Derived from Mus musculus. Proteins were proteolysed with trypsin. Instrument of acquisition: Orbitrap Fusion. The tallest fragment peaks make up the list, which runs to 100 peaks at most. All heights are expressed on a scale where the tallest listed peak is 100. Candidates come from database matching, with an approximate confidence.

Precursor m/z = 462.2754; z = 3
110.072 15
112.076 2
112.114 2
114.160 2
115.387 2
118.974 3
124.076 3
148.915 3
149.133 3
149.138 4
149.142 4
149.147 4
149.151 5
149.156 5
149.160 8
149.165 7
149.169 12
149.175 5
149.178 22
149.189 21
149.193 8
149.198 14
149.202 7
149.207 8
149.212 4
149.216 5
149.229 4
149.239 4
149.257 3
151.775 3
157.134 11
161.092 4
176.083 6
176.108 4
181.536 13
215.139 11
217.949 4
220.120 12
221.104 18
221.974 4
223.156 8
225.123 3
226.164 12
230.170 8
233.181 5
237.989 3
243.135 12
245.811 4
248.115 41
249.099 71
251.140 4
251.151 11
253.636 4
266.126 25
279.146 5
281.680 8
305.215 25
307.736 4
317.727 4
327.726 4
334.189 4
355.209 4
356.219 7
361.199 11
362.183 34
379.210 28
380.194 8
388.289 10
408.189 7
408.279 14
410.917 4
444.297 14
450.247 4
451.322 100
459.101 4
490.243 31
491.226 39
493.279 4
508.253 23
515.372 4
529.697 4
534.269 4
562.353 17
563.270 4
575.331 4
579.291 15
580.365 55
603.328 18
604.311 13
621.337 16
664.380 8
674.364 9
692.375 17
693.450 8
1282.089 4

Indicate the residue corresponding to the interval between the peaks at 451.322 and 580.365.
Gap of 129.043 observed, consistent with residue mass 129.043 for glutamate (E).

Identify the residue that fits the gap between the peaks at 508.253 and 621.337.
The difference is 113.084, which corresponds to leucine or isoleucine (L/I), residue mass 113.084.

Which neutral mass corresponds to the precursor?
1383.804 Da, found by subtracting 1.00728 from the m/z and multiplying the difference by 3.

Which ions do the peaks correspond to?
{"451.32": "y1", "226.16": "y1^2", "580.37": "y2", "693.45": "y3", "266.13": "b2", "379.21": "b3", "508.25": "b4", "621.34": "b5", "692.38": "b6", "562.35": "y2-H2O", "281.68": "y2-H2O^2", "248.12": "b2-H2O", "249.10": "b2-NH3", "361.20": "b3-H2O", "362.18": "b3-NH3", "490.24": "b4-H2O", "491.23": "b4-NH3", "603.33": "b5-H2O", "604.31": "b5-NH3", "674.36": "b6-H2O", "664.38": "a6", "215.14": "int. IE-CO", "223.16": "int. HI-CO", "225.12": "int. IE-H2O", "243.14": "int. IE", "251.15": "int. HI", "356.22": "int. IEL", "380.19": "int. HIE", "493.28": "int. HIEL", "110.07": "imm H", "305.22": "tag ion"}

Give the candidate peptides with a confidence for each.
  QHIELALEK(tmtpro) (confident, 99%)

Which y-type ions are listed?
y1, y2 and y3.

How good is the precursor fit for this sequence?
Error in ppm: -0.2 (calculated m/z 462.2755).

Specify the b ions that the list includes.
b2, b3, b4, b5 and b6.

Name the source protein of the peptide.
MICOS complex subunit Mic60 (Immt, Q8CAQ8), residues 427 to 435.